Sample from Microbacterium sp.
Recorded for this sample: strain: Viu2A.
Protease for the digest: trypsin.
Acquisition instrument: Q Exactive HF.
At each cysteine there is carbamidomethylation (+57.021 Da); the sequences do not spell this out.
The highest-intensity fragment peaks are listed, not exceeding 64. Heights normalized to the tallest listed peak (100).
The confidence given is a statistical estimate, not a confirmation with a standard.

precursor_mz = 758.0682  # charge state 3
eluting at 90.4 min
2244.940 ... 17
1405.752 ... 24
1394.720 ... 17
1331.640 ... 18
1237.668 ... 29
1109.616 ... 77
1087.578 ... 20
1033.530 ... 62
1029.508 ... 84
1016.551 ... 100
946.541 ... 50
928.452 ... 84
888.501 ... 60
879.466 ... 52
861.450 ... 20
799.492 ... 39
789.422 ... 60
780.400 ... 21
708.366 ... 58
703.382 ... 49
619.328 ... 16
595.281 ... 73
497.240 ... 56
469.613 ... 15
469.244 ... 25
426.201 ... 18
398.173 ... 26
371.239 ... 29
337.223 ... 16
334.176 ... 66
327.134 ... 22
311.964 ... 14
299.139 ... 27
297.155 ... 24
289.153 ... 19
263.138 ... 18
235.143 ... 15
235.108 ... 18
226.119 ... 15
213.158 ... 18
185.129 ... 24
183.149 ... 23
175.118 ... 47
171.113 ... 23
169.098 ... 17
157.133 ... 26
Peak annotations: {"y1 +R": 175.118, "y3 2+ +FE": 226.119, "y5 +SG": 595.281, "y6 +L": 708.366, "y8 +GY": 928.452, "y9 +T": 1029.508, "b8": 780.400, "b9 +V": 879.466, "b11 +PG": 1033.530, "b2-H2O": 169.098, "b4-H2O": 297.155, "b5-NH3": 426.201, "b9-H2O": 861.450}
Top hit: VSGAQVHTVPGPITGYLSGFER - 0.90
Calculated monoisotopic mass: 2271.1648 Da
Backbone bonds with an ion: 9 of 21
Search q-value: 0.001
Neutral mass: 2271.183 Da
Residues whose order the peaks leave open: V1-T8, P10-G11, P12-I13, G15-Y16, S18-G19, F20-E21
Probably co-isolated: VAYYVIASPAGAYFSGGVKPVR [z=3] - b2 171.113, b3 334.176, y3 371.239, b4 497.240, y9 946.541, y10 1109.616, y12 1237.668, y14 1405.752